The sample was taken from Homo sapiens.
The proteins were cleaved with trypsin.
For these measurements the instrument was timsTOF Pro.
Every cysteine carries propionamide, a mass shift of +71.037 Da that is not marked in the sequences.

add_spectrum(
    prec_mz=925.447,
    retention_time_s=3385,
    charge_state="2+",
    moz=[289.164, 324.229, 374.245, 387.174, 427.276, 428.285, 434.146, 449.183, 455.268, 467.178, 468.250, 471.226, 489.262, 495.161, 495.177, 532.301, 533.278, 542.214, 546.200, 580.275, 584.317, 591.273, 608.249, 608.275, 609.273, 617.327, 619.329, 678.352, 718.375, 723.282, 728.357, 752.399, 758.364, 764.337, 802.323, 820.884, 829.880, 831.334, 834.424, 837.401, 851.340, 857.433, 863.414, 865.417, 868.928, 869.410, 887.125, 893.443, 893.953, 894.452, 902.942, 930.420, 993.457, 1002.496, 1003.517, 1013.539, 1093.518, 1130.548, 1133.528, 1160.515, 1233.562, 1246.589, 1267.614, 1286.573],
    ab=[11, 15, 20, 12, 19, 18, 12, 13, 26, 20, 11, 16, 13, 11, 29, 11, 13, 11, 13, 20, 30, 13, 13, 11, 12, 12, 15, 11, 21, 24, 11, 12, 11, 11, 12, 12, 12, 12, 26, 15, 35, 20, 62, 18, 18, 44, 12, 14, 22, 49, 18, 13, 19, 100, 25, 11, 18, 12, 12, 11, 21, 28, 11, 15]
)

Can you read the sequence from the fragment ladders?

For precursor m/z 925.447 and charge 2+: neutral mass 1848.879 Da.

y series (read from the C-terminus; start 19.018, water plus a proton):
y? 374.245: +355.227 = a gap, not read here
y? 489.262: +115.017 = D
y? 617.327: +128.065 = Q
y? 718.375: +101.048 = T
y? 865.417: +147.042 = M(+15.99)
y? 993.457: +128.040 = Q
From the last y ion to the intact peptide (MH+): 856.43 = a gap, not read here

b series, read from the N-terminus, starting from a proton (1.007):
b? 324.229: +323.222 = a gap, not read here
b? 455.268: +131.039 = M
b? 584.317: +129.049 = E
b? 758.364: +174.047 = C(+71.04)
b? 857.433: +99.069 = V
b? 1233.562: +376.129 = a gap, not read here

What the steps support is (323.222 Da)MECVQM(+15.99)TQD(355.227 Da); they leave the rest open.

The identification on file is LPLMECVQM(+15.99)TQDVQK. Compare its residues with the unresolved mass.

323.222 Da is LPL, whose residues add up to 323.221.
355.227 Da is VQK, whose residues add up to 355.222.
Its calculated mass is 1848.878 Da, and the precursor gives 1848.879.

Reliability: 0.99
Labelled peaks: y3 +VQK (374.25), y4 +D (489.26), y5 +Q (617.33), y6 +T (718.38), y7 +M(+15.99) (865.42), y8 +Q (993.46), b3 +LPL (324.23), b4 +M (455.27), b5 +E (584.32), b6 +C (758.36), b7 +V (857.43), b10 +QM(+15.99)T (1233.56), a4 (427.28)